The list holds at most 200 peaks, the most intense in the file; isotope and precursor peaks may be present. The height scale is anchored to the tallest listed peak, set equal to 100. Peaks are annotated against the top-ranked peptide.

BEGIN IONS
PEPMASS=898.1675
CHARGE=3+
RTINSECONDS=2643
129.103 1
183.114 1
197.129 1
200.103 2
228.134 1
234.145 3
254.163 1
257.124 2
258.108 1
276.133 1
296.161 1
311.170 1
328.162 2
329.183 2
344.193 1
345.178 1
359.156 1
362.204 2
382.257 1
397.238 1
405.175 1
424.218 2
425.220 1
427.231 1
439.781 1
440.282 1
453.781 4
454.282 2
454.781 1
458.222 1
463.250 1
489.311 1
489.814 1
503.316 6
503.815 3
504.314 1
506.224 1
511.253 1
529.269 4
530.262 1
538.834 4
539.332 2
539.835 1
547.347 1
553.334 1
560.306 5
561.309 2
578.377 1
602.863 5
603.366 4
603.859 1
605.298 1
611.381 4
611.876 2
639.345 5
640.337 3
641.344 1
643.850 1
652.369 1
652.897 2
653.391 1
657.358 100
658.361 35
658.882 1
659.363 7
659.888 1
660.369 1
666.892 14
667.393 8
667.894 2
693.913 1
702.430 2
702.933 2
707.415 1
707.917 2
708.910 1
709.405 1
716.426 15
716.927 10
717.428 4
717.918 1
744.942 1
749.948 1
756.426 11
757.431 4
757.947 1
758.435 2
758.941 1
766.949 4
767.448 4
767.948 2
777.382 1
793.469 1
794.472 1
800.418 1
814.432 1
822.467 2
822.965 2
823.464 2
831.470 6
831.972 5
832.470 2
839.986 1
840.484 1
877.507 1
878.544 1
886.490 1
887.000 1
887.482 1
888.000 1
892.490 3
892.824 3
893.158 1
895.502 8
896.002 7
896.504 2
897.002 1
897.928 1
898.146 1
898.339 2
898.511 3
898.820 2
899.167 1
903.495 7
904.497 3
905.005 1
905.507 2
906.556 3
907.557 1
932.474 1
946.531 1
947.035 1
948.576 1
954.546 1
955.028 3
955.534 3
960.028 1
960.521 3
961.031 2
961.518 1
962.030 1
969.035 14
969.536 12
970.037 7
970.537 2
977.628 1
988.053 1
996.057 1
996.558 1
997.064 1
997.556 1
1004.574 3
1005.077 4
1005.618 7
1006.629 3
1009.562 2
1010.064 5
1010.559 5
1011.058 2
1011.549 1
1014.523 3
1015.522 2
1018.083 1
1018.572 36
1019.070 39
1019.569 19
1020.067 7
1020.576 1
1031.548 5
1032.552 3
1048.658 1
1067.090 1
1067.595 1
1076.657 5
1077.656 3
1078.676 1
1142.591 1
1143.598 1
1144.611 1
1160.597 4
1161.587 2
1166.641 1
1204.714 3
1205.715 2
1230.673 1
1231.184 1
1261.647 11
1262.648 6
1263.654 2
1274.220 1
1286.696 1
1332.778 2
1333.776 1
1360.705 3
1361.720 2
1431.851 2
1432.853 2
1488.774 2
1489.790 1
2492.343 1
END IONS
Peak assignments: y1-H2O (129.10) | internal PV (197.13) | internal AQ (200.10) | internal QV (228.13) | y2 (234.15) | internal PR (254.16) | internal QQ (257.12) | internal Q[Deamidated]Q (258.11) | internal QF (276.13) | internal PPT (296.16) | internal AQQ (328.16) | y6++ (329.18) | y3-H2O (344.19) | y3-NH3 (345.18) | internal TQ[Deamidated]Q (359.16) | y3 (362.20) | b3 (382.26) | b7++ (397.24) | internal Q[Deamidated]QF (405.18) | internal PPTQ (424.22) | internal PPTQ iso1 (425.22) | internal VAQQ (427.23) | b8++ (453.78) | b8++ iso1 (454.28) | b8++ iso2 (454.78) | internal QVTQ[Deamidated] (458.22) | y4 (463.25) | b9++ (503.32) | b9++ iso1 (503.82) | b9++ iso2 (504.31) | internal TQ[Deamidated]QF (506.22) | internal PPTQS (511.25) | b10++ (538.83) | b10++ iso1 (539.33) | b10++ iso2 (539.84) | y5 (560.31) | y5 iso1 (561.31) | b5 (578.38) | b11++ (602.86) | b11++ iso1 (603.37) | y6-H2O (639.35) | y6-NH3 (640.34) | y6-NH3 iso1 (641.34) | y6 (657.36) | y6 iso1 (658.36) | y6 iso2 (659.36) | y6 iso3 (660.37) | b12++ (666.89) | b12++ iso1 (667.39) | b12++ iso2 (667.89) | b13-H2O++ (707.42) | b13-NH3++ (707.92) | b13++ (716.43) | b13++ iso1 (716.93) | b13++ iso2 (717.43) | y7 (756.43) | y7 iso1 (757.43) | b14-H2O++ (757.95) | y7 iso2 (758.44) | b14++ (766.95) | b14++ iso1 (767.45) | b14++ iso2 (767.95) | b7 (793.47) | b15-H2O++ (822.47) | b15-H2O++ iso1 (822.97) | b15-H2O++ iso2 (823.46) | b15++ (831.47) | b15++ iso1 (831.97) | b15++ iso2 (832.47) | b16-H2O++ (886.49) | b16-H2O++ iso1 (887.00) | precursor-NH3+++ (892.49) | precursor-NH3+++ iso1 (892.82) | precursor-NH3+++ iso2 (893.16) | b16++ (895.50) | b16++ iso1 (896.00) | b16++ iso2 (896.50) | b16++ iso3 (897.00) | y8 (903.50) | y8 iso1 (904.50) | y8 iso2 (905.51) | b8 (906.56) | b8 iso1 (907.56) | b17-H2O++ (960.03) | b17-NH3++ (960.52) | b17-NH3++ iso1 (961.03) | b17++ (969.04) | b17++ iso1 (969.54) | b17++ iso2 (970.04) | b17++ iso3 (970.54) | a9 (977.63) | b9 (1005.62) | b9 iso1 (1006.63) | b18-H2O++ (1009.56) | b18-NH3++ (1010.06) | b18-NH3++ iso1 (1010.56) | b18-NH3++ iso2 (1011.06) | y9-NH3 (1014.52) | y9-NH3 iso1 (1015.52) | b18++ (1018.57) | b18++ iso1 (1019.07) | b18++ iso2 (1019.57) | b18++ iso3 (1020.07) | y9 (1031.55) | y9 iso1 (1032.55) | a10 (1048.66) | b19++ (1067.09) | b19++ iso1 (1067.60) | b10 (1076.66) | b10 iso1 (1077.66) | y10-H2O (1142.59) | y10-H2O iso1 (1143.60) | y10-H2O iso2 (1144.61) | y10 (1160.60) | b11 (1204.71) | b11 iso1 (1205.72) | y11 (1261.65) | y11 iso1 (1262.65) | y11 iso2 (1263.65) | b12 (1332.78) | b12 iso1 (1333.78) | y12 (1360.71) | b13 (1431.85) | b13 iso1 (1432.85) | y13 (1488.77) | y13 iso1 (1489.79)
Proposed peptide: KPRPVSQLVAQQVTQ[Deamidated]QFVPPTQSK
Confidence: 98%
Molecular formula: C120H198N34O36; Monoisotopic mass: 2691.4708 Da; Intensity explained: 88%; Backbone bonds with an ion: 18 of 23; Protein match: YY1-associated factor 2 (YAF2, Q8IY57); Residues whose order the peaks leave open: K1-R3, P4-V5, S6-Q7, S23-K24

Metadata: organism=Homo sapiens. Protease: trypsin. Note that fragmentation was by HCD.